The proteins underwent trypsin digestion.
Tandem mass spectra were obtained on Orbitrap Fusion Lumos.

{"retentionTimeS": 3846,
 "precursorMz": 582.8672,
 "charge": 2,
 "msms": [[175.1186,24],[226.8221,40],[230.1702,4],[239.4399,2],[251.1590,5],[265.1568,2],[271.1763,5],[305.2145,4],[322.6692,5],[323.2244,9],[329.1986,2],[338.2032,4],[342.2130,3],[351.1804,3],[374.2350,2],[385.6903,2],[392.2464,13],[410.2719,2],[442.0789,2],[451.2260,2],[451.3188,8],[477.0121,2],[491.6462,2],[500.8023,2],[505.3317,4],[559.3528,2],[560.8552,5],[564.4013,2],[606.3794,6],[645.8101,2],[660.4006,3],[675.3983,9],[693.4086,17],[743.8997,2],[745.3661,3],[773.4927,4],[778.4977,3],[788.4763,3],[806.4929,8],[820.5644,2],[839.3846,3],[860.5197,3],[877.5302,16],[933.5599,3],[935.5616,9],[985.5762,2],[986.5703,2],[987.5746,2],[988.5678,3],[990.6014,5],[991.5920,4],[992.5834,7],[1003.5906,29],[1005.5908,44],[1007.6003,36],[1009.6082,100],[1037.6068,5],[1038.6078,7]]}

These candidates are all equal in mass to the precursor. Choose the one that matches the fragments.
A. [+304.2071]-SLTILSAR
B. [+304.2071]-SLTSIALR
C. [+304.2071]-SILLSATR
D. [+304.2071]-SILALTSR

It's B: [+304.2071]-SLTSIALR.

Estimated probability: 99%
Assignments:
y1: 175.12
y2-17: 271.18
tag ion: 305.21
y3-17: 342.21
b1: 392.25
b2: 505.33
y5: 559.35
b3: 606.38
y6: 660.40
b4-18: 675.40
b4: 693.41
y7: 773.49
a5: 778.50
b5-18: 788.48
b5: 806.49
b6: 877.53
b7: 990.60